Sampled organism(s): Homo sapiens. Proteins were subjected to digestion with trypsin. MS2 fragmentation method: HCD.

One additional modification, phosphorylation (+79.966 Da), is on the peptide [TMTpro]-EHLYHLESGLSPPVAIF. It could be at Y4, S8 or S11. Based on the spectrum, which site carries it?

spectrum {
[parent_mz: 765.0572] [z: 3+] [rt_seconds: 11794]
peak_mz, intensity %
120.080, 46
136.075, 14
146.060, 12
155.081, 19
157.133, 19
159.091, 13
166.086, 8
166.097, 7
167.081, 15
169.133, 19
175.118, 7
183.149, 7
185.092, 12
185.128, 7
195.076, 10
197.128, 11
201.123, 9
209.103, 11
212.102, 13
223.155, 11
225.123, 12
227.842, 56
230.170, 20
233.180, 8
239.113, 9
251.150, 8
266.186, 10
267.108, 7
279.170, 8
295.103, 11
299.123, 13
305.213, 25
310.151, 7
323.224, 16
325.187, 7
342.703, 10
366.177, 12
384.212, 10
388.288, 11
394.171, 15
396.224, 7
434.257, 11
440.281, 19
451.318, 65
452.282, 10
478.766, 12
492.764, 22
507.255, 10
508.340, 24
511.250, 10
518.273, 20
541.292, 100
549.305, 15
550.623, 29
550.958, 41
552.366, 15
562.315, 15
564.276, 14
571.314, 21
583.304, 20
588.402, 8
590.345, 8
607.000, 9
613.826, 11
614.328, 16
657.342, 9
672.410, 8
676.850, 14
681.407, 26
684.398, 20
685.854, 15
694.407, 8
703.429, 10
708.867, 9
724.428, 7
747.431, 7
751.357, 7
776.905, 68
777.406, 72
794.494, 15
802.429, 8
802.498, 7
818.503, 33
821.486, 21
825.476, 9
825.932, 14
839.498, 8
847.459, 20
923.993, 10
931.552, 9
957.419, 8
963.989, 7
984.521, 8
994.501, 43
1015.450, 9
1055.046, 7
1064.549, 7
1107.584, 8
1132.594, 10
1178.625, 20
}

Checked against b8++ at 657.342 and b9++ at 685.854: S11 fits, no fit for S8. Compatible with b5++ at 492.764, b9++ at 685.854 and b4 at 847.459: S11. Not compatible: Y4. Result: site S11, [TMTpro]-EHLYHLESGLS[Phospho]PPVAIF.

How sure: 0.98
Interpreted peaks:
F immonium 120.080
Y immonium 136.075
y1 166.086
y2 279.170
cleaved tag 305.213
b3++ 342.703
b1 434.257
b5++ 492.764
b6++ 549.305
b2 571.314
b7++ 613.826
b7++ isotope 614.328
b8++ 657.342
b9-H2O++ 676.850
b3 684.398
b9++ 685.854
b11-H3PO4++ 776.905
b11-H3PO4++ isotope 777.406
b4 847.459
b5 984.521
b16++ 1064.549